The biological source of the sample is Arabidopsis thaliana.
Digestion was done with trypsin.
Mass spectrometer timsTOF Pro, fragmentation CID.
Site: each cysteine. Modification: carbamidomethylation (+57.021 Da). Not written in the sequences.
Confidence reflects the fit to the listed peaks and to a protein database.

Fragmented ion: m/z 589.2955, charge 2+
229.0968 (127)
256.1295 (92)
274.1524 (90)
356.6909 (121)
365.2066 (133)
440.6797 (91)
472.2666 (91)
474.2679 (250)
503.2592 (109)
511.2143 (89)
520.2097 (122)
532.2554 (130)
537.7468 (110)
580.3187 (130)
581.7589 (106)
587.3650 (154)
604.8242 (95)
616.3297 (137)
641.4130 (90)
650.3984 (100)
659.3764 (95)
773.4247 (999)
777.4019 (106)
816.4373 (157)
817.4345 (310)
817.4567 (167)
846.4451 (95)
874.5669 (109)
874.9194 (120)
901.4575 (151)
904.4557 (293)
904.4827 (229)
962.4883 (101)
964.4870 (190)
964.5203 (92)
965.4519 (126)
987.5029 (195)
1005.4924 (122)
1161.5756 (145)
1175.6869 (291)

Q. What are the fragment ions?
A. 474.2679 = y4; 773.4247 = y7 +DAI; 904.4557 = y8 +M; 1005.4924 = y9 +T; 503.2592 = y9++; 520.2097 = b5; 987.5029 = y9-H2O; 256.1295 = b3-H2O

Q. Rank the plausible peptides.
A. TATMDAINNVK
Match confidence: confident, 99%
Close rivals: -